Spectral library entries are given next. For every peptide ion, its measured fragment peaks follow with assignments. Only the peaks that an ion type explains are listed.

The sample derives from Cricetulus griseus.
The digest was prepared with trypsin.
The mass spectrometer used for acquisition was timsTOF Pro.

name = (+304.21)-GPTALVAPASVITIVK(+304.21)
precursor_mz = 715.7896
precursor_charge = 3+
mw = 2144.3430
#mass, Rel. Int., Ion
141.103, 49, internal AP-CO
169.098, 42, internal AP
355.195, 4, internal PASV
362.236, 3, b1
451.319, 24, y1
542.326, 7, b3-H2O
550.385, 53, y2
560.333, 11, b3
613.364, 7, b4-H2O
631.370, 95, b4
663.468, 20, y3
744.455, 100, b5
764.517, 47, y4
815.529, 5, a6
843.523, 69, b6
877.602, 16, y5
914.561, 76, b7
//
Confidence in the match: 0.99

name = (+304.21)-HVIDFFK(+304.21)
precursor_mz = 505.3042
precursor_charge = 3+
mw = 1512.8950
#mass, Rel. Int., Ion
110.072, 100, imm H
120.082, 89, imm F
305.215, 15, tag ion
414.279, 37, a1
442.273, 57, b1
451.326, 3, y1
513.346, 5, a2
541.344, 8, b2
598.388, 9, y2
769.455, 5, b4
//
Confidence in the match: 0.99

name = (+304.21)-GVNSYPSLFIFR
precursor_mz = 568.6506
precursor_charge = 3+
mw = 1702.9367
#mass, Rel. Int., Ion
136.077, 100, imm Y
158.091, 11, y1-NH3
298.176, 4, internal PSL
362.236, 12, b1
433.314, 7, a2
461.304, 21, b2
547.350, 4, a3
575.345, 22, b3
582.335, 8, y4
634.381, 7, a4
644.365, 11, b4-H2O
662.376, 16, b4
695.422, 4, y5
782.455, 20, y6
861.493, 4, y7-H2O
879.509, 33, y7
//
Confidence in the match: 0.99

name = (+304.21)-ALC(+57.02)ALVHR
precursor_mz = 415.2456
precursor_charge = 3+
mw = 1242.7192
#mass, Rel. Int., Ion
110.072, 100, imm H
175.120, 13, y1
295.149, 4, y2-NH3
305.214, 7, tag ion
312.178, 5, y2
348.256, 13, a1
376.252, 31, b1
411.244, 6, y3
461.339, 4, a2
489.334, 10, b2
524.331, 4, y4
595.367, 3, y5
621.371, 4, a3
649.367, 2, b3
//
Confidence in the match: 0.99